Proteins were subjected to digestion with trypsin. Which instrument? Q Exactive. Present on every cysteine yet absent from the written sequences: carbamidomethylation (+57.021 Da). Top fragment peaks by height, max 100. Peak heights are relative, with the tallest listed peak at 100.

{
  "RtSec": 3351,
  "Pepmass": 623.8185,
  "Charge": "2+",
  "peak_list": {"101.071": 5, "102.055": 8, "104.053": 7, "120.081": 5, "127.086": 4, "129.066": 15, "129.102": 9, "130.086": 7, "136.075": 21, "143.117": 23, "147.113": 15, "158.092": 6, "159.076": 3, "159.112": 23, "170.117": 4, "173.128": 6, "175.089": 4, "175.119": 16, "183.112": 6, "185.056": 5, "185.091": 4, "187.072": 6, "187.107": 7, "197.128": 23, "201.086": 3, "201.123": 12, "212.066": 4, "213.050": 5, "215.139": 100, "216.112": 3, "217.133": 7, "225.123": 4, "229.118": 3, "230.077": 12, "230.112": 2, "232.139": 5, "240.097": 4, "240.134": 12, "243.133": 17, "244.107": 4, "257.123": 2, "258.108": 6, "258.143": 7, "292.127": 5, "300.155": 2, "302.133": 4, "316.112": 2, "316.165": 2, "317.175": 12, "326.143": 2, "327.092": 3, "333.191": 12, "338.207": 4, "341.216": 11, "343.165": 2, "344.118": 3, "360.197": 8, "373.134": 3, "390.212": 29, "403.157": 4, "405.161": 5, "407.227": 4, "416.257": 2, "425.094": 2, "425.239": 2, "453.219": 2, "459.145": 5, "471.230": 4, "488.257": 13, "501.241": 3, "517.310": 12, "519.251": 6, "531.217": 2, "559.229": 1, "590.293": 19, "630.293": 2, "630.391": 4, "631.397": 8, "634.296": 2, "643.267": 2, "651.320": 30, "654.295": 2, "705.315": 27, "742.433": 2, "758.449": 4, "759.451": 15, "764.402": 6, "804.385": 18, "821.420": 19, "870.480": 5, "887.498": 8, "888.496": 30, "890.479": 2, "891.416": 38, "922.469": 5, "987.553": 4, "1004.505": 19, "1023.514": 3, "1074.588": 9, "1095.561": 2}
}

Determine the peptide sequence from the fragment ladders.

The 2+ precursor ion, m/z 623.8185, has neutral mass 1245.622 Da.

y ladder from the C-terminus, baseline water + proton = 19.018:
y1 147.113: +128.095 = K
y2 333.191: +186.078 = W
y3 390.212: +57.021 = G
y4 519.251: +129.039 = E
y5 590.293: +71.042 = A
y6 705.315: +115.022 = D
y7 804.385: +99.070 = V
y8 891.416: +87.031 = S
y9 1004.505: +113.089 = L/I
Last y -> MH+ (whole peptide): 242.12 = a mass that would fit E + L/I, or K + N

Together the steps give <242.12>LSVDAEGWK, with each open stretch written as its mass. Mass does not tell L from I, so L stands for either.

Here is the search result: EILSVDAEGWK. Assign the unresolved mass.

EI weighs 242.127, for the gap of 242.12.
Peptide mass: 1245.624 Da (calculated).

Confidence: 99%
Peak assignments:
- 102.055: a(1)
- 129.102: y(1)-18
- 130.086: y(1)-17
- 147.113: y(1)
- 215.139: a(2)
- 225.123: b(2)-18
- 240.097: AEG-18 internal
- 243.133: b(2)
- 258.108: AEG internal
- 302.133: SVD internal
- 316.112: DAE internal
- 316.165: y(2)-17
- 333.191: y(2)
- 338.207: b(3)-18
- 373.134: DAEG internal
- 390.212: y(3)
- 425.239: b(4)-18
- 501.241: y(4)-18
- 519.251: y(4)
- 590.293: y(5)
- 705.315: y(6)
- 804.385: y(7)
- 891.416: y(8)
- 1004.505: y(9)
Probable second peptide in the scan: DNNDIAMATTGLYQQGR, 3+, precursor 623.29. Ions: y(1) 175.119, b(2) 230.077, y(2) 232.139, b(3) 344.118, y(3) 360.197, b(4) 459.145, y(4) 488.257, b(6) 643.267, y(5) 651.320, y(6) 764.402, y(7) 821.420, y(8) 922.469, y(9) 1023.514